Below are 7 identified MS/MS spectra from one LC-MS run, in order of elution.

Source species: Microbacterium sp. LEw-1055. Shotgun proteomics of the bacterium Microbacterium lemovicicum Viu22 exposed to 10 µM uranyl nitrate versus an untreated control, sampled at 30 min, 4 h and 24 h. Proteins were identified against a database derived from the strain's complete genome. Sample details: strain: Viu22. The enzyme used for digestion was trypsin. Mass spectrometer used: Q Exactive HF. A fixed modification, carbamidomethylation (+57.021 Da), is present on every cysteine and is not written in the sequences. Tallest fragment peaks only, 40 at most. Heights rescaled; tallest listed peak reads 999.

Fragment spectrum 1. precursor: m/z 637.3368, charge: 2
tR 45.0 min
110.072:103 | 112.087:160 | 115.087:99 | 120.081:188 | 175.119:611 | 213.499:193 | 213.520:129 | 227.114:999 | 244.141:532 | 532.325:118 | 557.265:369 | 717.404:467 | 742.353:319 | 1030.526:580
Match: SRPTDANPLFR (confidence 90%)
Mass error: +1.2 ppm
Peak annotations: imm(R-17) = 112.087, imm(F) = 120.081, y1 = 175.119, b2-17 = 227.114, b2 = 244.141, y4 = 532.325, b5 = 557.265, y6 = 717.404, b7 = 742.353, y9 = 1030.526

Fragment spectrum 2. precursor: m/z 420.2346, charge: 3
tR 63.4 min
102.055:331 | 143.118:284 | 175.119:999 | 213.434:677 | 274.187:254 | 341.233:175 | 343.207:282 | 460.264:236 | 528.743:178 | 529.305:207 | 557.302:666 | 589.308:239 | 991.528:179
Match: RLASELEWVR (confidence 99%)
Mass error: -0.8 ppm
Peak annotations: imm(E) = 102.055, y1 = 175.119, y2 = 274.187, b3 = 341.233, y3 = 460.264, a5 = 529.305, b5 = 557.302, y4 = 589.308

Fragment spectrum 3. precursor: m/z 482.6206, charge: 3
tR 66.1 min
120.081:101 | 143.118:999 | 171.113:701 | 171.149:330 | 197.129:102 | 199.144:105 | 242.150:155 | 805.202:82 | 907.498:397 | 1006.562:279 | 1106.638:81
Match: VAAVVVTFNRLEK (confidence 90%)
Mass error: -0.2 ppm
Peak annotations: imm(F) = 120.081, a2 = 143.118, b2 = 171.113, internal VV-28 = 171.149, internal VV = 199.144, b3 = 242.150, y7 = 907.498, y8 = 1006.562

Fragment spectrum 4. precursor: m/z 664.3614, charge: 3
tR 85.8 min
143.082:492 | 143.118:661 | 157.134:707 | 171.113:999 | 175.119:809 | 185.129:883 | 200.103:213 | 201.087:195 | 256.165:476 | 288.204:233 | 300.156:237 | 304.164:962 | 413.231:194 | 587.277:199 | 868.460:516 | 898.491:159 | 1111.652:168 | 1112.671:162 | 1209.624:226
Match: VAELVAQAGANVNEVLHTR (confidence 90%)
Mass error: +1.4 ppm
Peak annotations: a2 = 143.118, b2 = 171.113, y1 = 175.119, internal AQ = 200.103, internal AE = 201.087, b3 = 300.156, b4 = 413.231, y7 = 868.460, y11 = 1209.624

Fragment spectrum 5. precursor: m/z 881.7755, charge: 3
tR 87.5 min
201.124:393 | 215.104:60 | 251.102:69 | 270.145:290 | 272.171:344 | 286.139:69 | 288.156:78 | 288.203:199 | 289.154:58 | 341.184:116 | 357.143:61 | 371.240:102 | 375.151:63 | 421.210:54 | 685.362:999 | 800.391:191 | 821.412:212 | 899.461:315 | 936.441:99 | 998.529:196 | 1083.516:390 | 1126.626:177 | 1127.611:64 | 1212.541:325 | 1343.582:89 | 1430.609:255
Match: SLSATDVADLSGDDAVKVVDGPGGEIR (confidence 90%)
Mass error: +0.4 ppm
Peak annotations: b2 = 201.124, internal DV = 215.104, b3-18 = 270.145, internal DVA = 286.139, b3 = 288.156, y2 = 288.203, b4-18 = 341.184, internal SATD = 375.151, y7 = 685.362, y8 = 800.391, y9 = 899.461, y10 = 998.529, y11 = 1126.626
Further peaks fit a co-eluting peptide: AVYSMEFDSYAEVPR (2+, m/z 882.40): y2 = 272.171, y3 = 371.240, b4 = 421.210, y7 = 821.412, y8 = 936.441, y9 = 1083.516

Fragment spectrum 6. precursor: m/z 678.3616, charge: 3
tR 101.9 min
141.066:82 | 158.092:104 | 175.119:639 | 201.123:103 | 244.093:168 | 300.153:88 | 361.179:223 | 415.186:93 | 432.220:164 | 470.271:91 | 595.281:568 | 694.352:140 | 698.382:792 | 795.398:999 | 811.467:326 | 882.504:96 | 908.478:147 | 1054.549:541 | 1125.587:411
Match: VRDVIDLAGDAITVYAGER (confidence 99%)
Mass error: +2.0 ppm
Peak annotations: y1-17 = 158.092, y1 = 175.119, internal TV = 201.123, internal AGD = 244.093, internal DLA = 300.153, y3 = 361.179, y4 = 432.220, b4 = 470.271, y5 = 595.281, y6 = 694.352, b6 = 698.382, y7 = 795.398, b7 = 811.467, b8 = 882.504, y8 = 908.478, b10 = 1054.549, b11 = 1125.587

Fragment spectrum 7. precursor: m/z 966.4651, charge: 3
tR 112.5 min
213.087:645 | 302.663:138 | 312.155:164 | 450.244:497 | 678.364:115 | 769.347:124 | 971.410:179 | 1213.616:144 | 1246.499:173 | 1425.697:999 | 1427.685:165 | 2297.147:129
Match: GFANIHESDM[Oxidation]QLIPDVTTAYLDQFR (confidence 90%)
Mass error: +1.1 ppm
Peak annotations: internal PD = 213.087, b6-17^2 = 312.155, y3 = 450.244, y5 = 678.364, b9 = 971.410, y10 = 1213.616, b11 = 1246.499, y12 = 1425.697